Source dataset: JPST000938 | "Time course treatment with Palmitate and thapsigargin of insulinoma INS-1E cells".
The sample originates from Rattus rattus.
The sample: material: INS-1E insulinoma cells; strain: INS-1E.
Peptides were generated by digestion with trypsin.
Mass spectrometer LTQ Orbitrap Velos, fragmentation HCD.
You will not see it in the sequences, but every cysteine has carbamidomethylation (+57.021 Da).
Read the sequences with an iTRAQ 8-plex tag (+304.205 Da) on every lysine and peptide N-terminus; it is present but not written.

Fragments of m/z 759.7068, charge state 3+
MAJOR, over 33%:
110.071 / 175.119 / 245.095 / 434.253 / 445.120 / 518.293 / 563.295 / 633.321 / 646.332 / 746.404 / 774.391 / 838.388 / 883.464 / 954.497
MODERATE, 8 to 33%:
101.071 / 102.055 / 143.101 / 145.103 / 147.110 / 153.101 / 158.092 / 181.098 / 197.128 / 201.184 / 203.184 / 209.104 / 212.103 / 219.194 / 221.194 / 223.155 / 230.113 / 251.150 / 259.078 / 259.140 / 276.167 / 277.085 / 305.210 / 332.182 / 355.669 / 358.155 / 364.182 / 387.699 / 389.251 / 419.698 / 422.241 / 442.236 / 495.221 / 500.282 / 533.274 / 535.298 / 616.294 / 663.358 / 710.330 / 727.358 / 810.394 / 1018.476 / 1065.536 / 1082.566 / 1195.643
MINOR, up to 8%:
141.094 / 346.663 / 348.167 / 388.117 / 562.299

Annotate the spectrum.
175.119 y1, 276.167 y2, 389.251 y3, 518.293 y4, 633.321 y5, 746.404 y6, 883.464 y7, 442.236 y7++, 954.497 y8, 1082.566 y9, 1195.643 y10, 434.253 b1, 563.295 b2, 710.330 b3, 838.388 b4, 158.092 y1-NH3, 259.140 y2-NH3, 500.282 y4-H2O, 616.294 y5-NH3, 1065.536 y9-NH3, 533.274 y9-NH3++, 646.332 b3-CH4SO, 774.391 b4-CH4SO, 1018.476 b6-CH4SO, 535.298 a2, 810.394 a4, 209.104 int. AH, 223.155 int. HL-CO, 245.095 int. PM[Oxidation], 251.150 int. HL, 259.078 int. EM[Oxidation]-H2O, 277.085 int. EM[Oxidation], 358.155 int. LDE, 495.221 int. HLDE, 101.071 imm(Q), 102.055 imm(E), 110.071 imm(H), 305.210 tag ion

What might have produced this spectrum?
1. EEM[Oxidation]QPM[Oxidation]LQAHLDELTR - near certain, 99%

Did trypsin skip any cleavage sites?
Zero.

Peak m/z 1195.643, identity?
m/z 1195.643 is y10: the last 10 residues (LQAHLDELTR), charge 1+.

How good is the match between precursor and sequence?
The m/z should be 759.7101 in theory, so the error is -4.3 ppm.